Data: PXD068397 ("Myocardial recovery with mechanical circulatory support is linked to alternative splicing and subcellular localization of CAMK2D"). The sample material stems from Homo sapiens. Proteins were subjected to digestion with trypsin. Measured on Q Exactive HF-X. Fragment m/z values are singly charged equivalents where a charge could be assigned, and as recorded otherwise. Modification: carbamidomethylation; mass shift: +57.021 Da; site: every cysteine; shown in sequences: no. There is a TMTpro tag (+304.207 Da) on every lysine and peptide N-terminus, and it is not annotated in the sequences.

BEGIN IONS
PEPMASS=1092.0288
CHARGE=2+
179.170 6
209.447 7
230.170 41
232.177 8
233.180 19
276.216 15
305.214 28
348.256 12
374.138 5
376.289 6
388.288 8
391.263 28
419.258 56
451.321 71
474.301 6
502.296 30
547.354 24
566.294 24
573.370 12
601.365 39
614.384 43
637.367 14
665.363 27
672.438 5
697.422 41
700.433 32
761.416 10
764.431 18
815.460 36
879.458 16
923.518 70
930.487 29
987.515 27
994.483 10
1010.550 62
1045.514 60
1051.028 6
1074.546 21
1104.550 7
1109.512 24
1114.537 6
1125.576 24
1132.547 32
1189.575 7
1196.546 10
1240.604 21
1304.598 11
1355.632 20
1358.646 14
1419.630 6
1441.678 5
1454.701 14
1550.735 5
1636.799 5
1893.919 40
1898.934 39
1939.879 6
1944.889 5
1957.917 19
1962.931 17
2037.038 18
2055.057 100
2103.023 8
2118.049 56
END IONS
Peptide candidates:
1) NM(+15.99)VVDDDSPEM(+15.99)YK: very high
Modifications: oxidation on M2 and oxidation on M11
Theoretical neutral mass: 2182.0419 Da
Protein: Nexilin (NEXN, Q0ZGT2)
Protein positions: 350-362
Observed mass: 2182.043 Da
Stretches of unproven order: P9-E10
Ions assigned: 305.214 cleaved tag; 374.138 int(PEM(+15.99)); 391.263 a1+; 419.258 b1+; 451.321 y1+; 502.296 b2-CH4SO+; 566.294 b2+; 601.365 b3-CH4SO+; 614.384 y2+; 637.367 a3+; 665.363 b3+; 697.422 y3-CH4SO+; 700.433 b4-CH4SO+; 761.416 y3+; 764.431 b4+; 815.460 b5-CH4SO+; 879.458 b5+; 923.518 y5-CH4SO+; 930.487 b6-CH4SO+; 987.515 y5+; 994.483 b6+; 1010.550 y6-CH4SO+; 1045.514 b7-CH4SO+; 1074.546 y6+; 1109.512 b7+; 1125.576 y7-CH4SO+; 1132.547 b8-CH4SO+; 1189.575 y7+; 1196.546 b8+; 1240.604 y8-CH4SO+; 1304.598 y8+; 1355.632 y9-CH4SO+; 1358.646 b10-CH4SO+; 1419.630 y9+; 1454.701 y10-CH4SO+